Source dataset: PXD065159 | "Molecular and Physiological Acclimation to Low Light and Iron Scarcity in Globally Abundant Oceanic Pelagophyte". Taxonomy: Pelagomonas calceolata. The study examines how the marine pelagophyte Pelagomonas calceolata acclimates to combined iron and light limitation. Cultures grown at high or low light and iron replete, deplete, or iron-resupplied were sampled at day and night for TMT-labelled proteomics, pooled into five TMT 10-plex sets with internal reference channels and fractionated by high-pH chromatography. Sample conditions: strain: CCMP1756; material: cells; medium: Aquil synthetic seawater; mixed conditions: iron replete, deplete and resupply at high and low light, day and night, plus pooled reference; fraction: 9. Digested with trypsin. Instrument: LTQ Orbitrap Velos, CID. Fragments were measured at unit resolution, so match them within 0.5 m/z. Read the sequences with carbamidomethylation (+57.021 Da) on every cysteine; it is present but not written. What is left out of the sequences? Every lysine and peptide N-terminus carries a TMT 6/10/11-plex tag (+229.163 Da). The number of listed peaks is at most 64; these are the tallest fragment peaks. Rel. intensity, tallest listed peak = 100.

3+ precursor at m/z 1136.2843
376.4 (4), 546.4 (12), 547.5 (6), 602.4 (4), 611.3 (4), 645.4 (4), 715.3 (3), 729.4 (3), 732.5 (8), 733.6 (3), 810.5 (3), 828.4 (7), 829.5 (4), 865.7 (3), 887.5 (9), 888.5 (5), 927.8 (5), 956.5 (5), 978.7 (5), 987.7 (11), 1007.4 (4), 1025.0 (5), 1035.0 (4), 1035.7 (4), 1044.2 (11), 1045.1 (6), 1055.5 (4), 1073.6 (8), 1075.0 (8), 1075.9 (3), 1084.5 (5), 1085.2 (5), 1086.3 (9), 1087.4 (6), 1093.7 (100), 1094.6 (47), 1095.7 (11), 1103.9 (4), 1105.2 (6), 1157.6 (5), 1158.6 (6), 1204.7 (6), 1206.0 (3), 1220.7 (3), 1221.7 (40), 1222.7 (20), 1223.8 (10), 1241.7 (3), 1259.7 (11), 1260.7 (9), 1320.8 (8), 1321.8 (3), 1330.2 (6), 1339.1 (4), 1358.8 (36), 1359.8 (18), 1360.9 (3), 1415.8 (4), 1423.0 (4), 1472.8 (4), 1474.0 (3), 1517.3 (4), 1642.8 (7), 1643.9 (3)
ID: ALTDSGLGESVVGGGLSDELVQPTYSVGLK, probability 0.90
Precursor mass error: +0.8 ppm
Bond coverage: 15 of 29
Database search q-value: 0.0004
Neutral mass: 3405.831 Da
Peak annotations:
- y8 or b21^2+, 1093.7
- y9, 1221.7
- b12, 1358.8
- y9 13C, 1222.7
- b12 13C, 1359.8
- y3, 546.4
- b20^2+, 1044.2
- b19^2+ or y17-H2O^2+, 987.7
- b11, 1259.7
- b7, 887.5
- b9, 1073.6
- y10, 1320.8
- y5, 732.5
- b16, 1642.8
- y21-H2O^2+, 1158.6
- y9-NH3, 1204.7
- b7 13C, 888.5
- y18^2+, 1025.0
- b22^2+, 1157.6
- y9^2+, 611.3
- b13, 1415.8
- b9-H2O, 1055.5
- y1, 376.4
- b20-H2O^2+, 1035.0
- y4, 645.4
- b14, 1472.8
- b11-H2O, 1241.7
- y10 13C, 1321.8
- b14 13C, 1474.0
- b17^2+, 865.7
- y5 13C, 733.6
- b16 13C, 1643.9